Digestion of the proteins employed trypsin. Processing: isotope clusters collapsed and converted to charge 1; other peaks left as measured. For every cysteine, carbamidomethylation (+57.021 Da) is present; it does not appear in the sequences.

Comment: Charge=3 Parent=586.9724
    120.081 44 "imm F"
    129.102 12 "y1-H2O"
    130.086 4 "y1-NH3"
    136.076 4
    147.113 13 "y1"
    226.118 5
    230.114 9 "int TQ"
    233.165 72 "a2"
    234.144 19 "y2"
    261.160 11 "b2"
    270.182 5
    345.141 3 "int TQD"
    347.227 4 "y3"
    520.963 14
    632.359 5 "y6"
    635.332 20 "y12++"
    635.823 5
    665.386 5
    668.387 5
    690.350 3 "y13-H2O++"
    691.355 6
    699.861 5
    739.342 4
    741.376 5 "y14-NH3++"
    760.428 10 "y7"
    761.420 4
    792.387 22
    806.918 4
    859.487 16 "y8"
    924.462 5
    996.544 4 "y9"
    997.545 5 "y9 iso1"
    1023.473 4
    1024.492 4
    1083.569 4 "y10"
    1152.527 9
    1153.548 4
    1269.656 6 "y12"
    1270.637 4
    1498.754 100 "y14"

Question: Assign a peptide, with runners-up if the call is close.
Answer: FITQDASHVQGVEISK (confident)

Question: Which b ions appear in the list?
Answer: b2.

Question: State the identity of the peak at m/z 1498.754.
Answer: The ion observed at m/z 1498.754 is y14. It represents the last 14 residues (TQDASHVQGVEISK), charge 1+.

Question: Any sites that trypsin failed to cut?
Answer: Count: 0.

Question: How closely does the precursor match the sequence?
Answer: theoretical_mz=586.9722; error=+0.3 ppm.